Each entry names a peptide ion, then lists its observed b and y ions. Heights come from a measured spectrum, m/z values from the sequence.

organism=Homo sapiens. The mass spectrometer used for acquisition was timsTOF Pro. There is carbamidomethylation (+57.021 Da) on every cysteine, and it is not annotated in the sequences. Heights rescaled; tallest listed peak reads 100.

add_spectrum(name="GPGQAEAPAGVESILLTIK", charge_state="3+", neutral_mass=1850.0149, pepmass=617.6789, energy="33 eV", ions=[(260.20, 77, "y(2)"), (361.24, 45, "y(3)"), (411.20, 29, "b(5)"), (474.33, 46, "y(4)"), (540.24, 84, "b(6)"), (587.41, 51, "y(5)"), (611.28, 55, "b(7)"), (620.88, 4, "y(12)++"), (700.50, 72, "y(6)"), (708.33, 31, "b(8)"), (756.44, 12, "y(15)++"), (779.37, 53, "b(9)"), (787.53, 78, "y(7)"), (836.39, 67, "b(10)"), (916.57, 100, "y(8)"), (935.46, 30, "b(11)"), (1064.50, 27, "b(12)"), (1072.66, 35, "y(10)"), (1143.70, 33, "y(11)"), (1151.53, 4, "b(13)")])

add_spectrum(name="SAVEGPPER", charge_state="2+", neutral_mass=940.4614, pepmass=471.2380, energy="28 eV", ions=[(401.21, 2, "y(3)"), (498.27, 29, "y(4)"), (541.26, 26, "b(6)"), (555.29, 81, "y(5)"), (684.33, 100, "y(6)"), (767.36, 21, "b(8)"), (783.40, 50, "y(7)"), (854.44, 9, "y(8)")])

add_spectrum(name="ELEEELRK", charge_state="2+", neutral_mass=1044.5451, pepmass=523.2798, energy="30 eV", ions=[(303.21, 61, "y(2)"), (372.18, 100, "b(3)"), (416.30, 64, "y(3)"), (545.34, 60, "y(4)"), (674.38, 51, "y(5)"), (743.35, 41, "b(6)"), (803.43, 61, "y(6)"), (916.51, 20, "y(7)")])

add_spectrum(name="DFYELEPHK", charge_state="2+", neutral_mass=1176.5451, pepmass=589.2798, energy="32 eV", ions=[(263.10, 100, "b(2)"), (284.17, 45, "y(2)"), (381.22, 37, "y(3)"), (623.35, 44, "y(5)"), (752.39, 36, "y(6)"), (915.46, 38, "y(7)"), (1031.45, 46, "b(8)")])

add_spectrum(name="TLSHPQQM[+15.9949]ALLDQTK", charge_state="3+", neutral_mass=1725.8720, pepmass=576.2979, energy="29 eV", ions=[(359.21, 35, "y(6)++"), (439.23, 51, "b(4)"), (468.25, 25, "y(8)++"), (470.22, 40, "b(8)++"), (491.25, 66, "y(4)"), (505.74, 40, "b(9)++"), (532.28, 49, "y(9)++"), (536.28, 34, "b(5)"), (596.31, 61, "y(10)++"), (604.33, 79, "y(5)"), (644.83, 100, "y(11)++"), (664.34, 43, "b(6)"), (713.36, 31, "y(12)++"), (717.41, 73, "y(6)"), (756.88, 56, "y(13)++"), (788.45, 42, "y(7)"), (792.40, 23, "b(7)"), (813.42, 38, "y(14)++"), (935.49, 43, "y(8)"), (939.44, 19, "b(8)"), (1010.47, 33, "b(9)"), (1063.55, 19, "y(9)"), (1288.66, 12, "y(11)")])

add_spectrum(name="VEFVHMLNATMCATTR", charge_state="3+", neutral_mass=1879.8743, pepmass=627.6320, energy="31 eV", ions=[(276.17, 56, "y(2)"), (304.64, 86, "y(5)++"), (306.66, 100, "b(5)++"), (370.16, 82, "y(6)++"), (376.19, 67, "b(3)"), (377.21, 46, "y(3)"), (448.25, 99, "y(4)"), (608.28, 55, "y(5)"), (703.82, 41, "y(12)++"), (739.32, 74, "y(6)"), (743.35, 82, "b(6)"), (803.36, 27, "b(14)++"), (826.89, 70, "y(14)++"), (840.37, 96, "y(7)"), (856.44, 35, "b(7)"), (891.41, 77, "y(15)++"), (911.41, 46, "y(8)"), (970.48, 33, "b(8)"), (1025.45, 46, "y(9)"), (1041.52, 30, "b(9)"), (1138.53, 34, "y(10)"), (1269.57, 46, "y(11)")])

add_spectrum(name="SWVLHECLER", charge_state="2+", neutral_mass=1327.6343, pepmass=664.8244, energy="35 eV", ions=[(274.12, 44, "b(2)"), (373.19, 78, "b(3)"), (486.27, 62, "b(4)"), (577.28, 100, "y(4)"), (706.32, 47, "y(5)"), (843.38, 85, "y(6)"), (956.46, 93, "y(7)"), (1055.53, 60, "y(8)")])

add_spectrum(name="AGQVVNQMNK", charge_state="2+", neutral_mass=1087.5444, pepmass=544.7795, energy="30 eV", ions=[(257.12, 48, "b(3)"), (261.16, 57, "y(2)"), (356.19, 39, "b(4)"), (392.20, 25, "y(3)"), (520.25, 46, "y(4)"), (634.30, 43, "y(5)"), (697.36, 16, "b(7)"), (733.37, 100, "y(6)"), (832.43, 81, "y(7)"), (1017.51, 4, "y(9)")])

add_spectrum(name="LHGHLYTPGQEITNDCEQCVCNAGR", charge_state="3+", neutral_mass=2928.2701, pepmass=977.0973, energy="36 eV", ions=[(251.15, 33, "b(2)"), (303.18, 55, "y(3)"), (417.22, 44, "y(4)"), (445.23, 19, "b(4)"), (488.75, 100, "b(9)++"), (558.31, 50, "b(5)"), (577.25, 33, "y(5)"), (617.30, 47, "b(11)++"), (627.24, 52, "y(10)++"), (673.85, 89, "b(12)++"), (676.32, 32, "y(6)"), (721.38, 26, "b(6)"), (724.37, 58, "b(13)++"), (741.78, 40, "y(12)++"), (781.39, 45, "b(14)++"), (792.30, 55, "y(13)++"), (822.43, 85, "b(7)"), (836.35, 76, "y(7)"), (838.90, 57, "b(15)++"), (919.48, 46, "b(8)"), (964.41, 22, "y(8)"), (976.50, 37, "b(9)"), (977.40, 57, "y(16)++"), (983.44, 57, "b(17)++"), (1047.47, 54, "b(18)++"), (1054.43, 31, "y(18)++"), (1093.45, 33, "y(9)"), (1104.56, 35, "b(10)"), (1177.02, 45, "b(20)++"), (1233.60, 26, "b(11)"), (1253.48, 31, "y(10)"), (1314.06, 35, "b(22)++"), (1368.51, 23, "y(11)"), (1378.09, 39, "b(24)++"), (1447.73, 10, "b(13)"), (1482.55, 54, "y(12)"), (1583.60, 5, "y(13)"), (1676.80, 36, "b(15)")])